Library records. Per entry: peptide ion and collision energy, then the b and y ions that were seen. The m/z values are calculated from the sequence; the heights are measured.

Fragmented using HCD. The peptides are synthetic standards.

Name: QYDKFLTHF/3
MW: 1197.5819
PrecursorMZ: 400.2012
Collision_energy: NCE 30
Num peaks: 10
166.086 46 y1
259.142 3 y4++
303.145 100 y2
396.724 14 y6++
404.193 80 y3
454.237 15 y7++
517.277 52 y4
535.769 5 y8++
664.345 34 y5
792.440 3 y6

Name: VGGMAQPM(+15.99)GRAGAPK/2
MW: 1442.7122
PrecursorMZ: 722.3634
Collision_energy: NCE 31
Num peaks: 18
147.113 4 y1
214.119 10 b3
244.166 51 y2
315.203 2 y3
345.159 8 b4
416.196 12 b5
450.740 10 y9++
544.255 20 b6
550.287 3 y11++
644.318 8 y13++
656.384 4 y7
672.829 14 y14++
803.419 2 y8
900.472 100 y9
1028.531 12 y10
1072.503 3 b11
1099.568 13 y11
1200.561 28 b13

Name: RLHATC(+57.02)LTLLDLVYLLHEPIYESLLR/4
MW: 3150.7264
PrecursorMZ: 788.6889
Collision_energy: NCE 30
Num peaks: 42
175.119 9 y1
270.192 2 b2
290.172 9 b5++
370.187 46 b6++
407.251 11 b3
426.729 39 b7++
477.253 91 b8++
488.319 12 y4
533.795 40 b9++
579.336 14 b5
590.337 14 b10++
617.362 9 y5
628.835 23 y10++
647.850 79 b11++
685.377 9 y11++
704.392 23 b12++
739.367 23 b6
741.919 12 y12++
753.927 12 b13++
780.425 18 y6
823.451 61 y13++
835.458 7 b14++
852.451 21 b7
872.985 44 y14++
893.509 5 y7
929.527 35 y15++
953.499 23 b8
955.517 5 b24+++
987.041 100 y16++
990.562 82 y8
1043.583 81 y17++
1066.583 21 b9
1081.593 5 b18++
1100.125 30 y18++
1119.604 35 y9
1150.649 28 y19++
1179.667 2 b10
1207.191 5 y20++
1256.663 42 y10
1294.694 7 b11
1369.747 18 y11
1482.832 5 y12

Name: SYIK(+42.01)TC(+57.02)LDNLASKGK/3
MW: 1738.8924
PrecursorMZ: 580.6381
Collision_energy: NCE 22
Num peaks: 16
204.134 1 y2
251.103 20 b2
359.216 2 y7++
364.187 4 b3
419.261 2 y4
490.298 4 y5
534.292 3 b4
553.287 3 y10++
603.811 21 y11++
625.808 1 b10++
688.864 43 y12++
717.425 2 y7
745.406 100 y13++
826.937 2 y14++
832.452 1 y8
1206.615 1 y11

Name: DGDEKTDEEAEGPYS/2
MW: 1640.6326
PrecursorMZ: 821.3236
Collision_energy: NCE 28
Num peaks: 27
106.050 1 y1
173.056 3 b2
269.113 17 y2
288.083 12 b3
366.166 100 y3
417.125 13 b4
423.187 92 y4
510.194 9 b9++
545.220 9 b5
545.712 7 b10++
552.230 21 y5
610.233 9 b11++
623.267 17 y6
638.744 18 b12++
646.268 11 b6
687.271 9 b13++
752.310 5 y7
761.295 15 b7
768.802 3 b14++
881.352 1 y8
890.337 20 b8
1019.380 32 b9
1090.417 40 b10
1219.460 71 b11
1225.522 4 y11
1276.481 79 b12
1354.564 2 y12

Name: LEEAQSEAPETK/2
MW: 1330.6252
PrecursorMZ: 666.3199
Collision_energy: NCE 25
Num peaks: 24
147.113 6 y1
243.134 100 b2
248.160 16 y2
372.177 41 b3
377.203 3 y3
443.214 27 b4
445.217 4 y8++
474.256 84 y4
480.735 2 y9++
545.257 10 y10++
545.293 38 y5
571.272 21 b5
609.778 8 y11++
658.304 11 b6
674.336 25 y6
761.368 83 y7
787.347 7 b7
858.384 16 b8
889.426 44 y8
960.463 46 y9
1084.479 3 b10
1089.506 69 y10
1185.527 2 b11
1218.548 7 y11

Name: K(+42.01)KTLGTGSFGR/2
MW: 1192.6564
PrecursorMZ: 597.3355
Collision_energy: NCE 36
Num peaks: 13
175.119 9 y1
232.140 2 y2
299.208 33 b2
379.209 1 y3
400.255 13 b3
466.241 2 y4
512.283 7 y10++
523.262 9 y5
624.310 8 y6
681.331 52 y7
794.416 44 y8
895.463 100 y9
1023.558 12 y10

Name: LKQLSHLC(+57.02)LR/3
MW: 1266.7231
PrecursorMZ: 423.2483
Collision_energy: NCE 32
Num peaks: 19
175.119 29 y1
242.186 11 b2
281.163 3 y4++
288.203 15 y2
349.692 53 y5++
354.214 3 b6++
370.245 11 b3
393.208 39 y6++
448.234 79 y3
449.750 24 y7++
513.779 23 y8++
547.313 5 b9++
561.318 100 y4
577.827 48 y9++
698.377 34 y5
707.420 5 b6
785.409 79 y6
898.493 32 y7
1026.551 11 y8

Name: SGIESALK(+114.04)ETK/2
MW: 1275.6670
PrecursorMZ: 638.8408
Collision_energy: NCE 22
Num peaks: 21
145.061 1 b2
147.113 16 y1
248.160 25 y2
258.145 42 b3
377.203 30 y3
387.187 46 b4
474.219 14 b5
510.272 33 y8++
545.257 21 b6
566.814 45 y9++
595.325 9 y10++
619.341 51 y4
658.341 21 b7
732.425 56 y5
803.462 43 y6
890.494 100 y7
900.479 24 b8
1019.537 78 y8
1029.521 21 b9
1130.569 16 b10
1132.621 2 y9

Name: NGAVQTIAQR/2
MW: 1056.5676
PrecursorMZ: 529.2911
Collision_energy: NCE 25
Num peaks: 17
172.072 25 b2
175.119 10 y1
243.109 94 b3
303.178 8 y2
342.177 30 b4
358.706 8 y6++
374.215 30 y3
408.240 8 y7++
470.236 6 b5
472.270 2 y9++
487.299 21 y4
588.346 49 y5
684.367 2 b7
716.405 100 y6
755.405 3 b8
815.473 86 y7
886.510 8 y8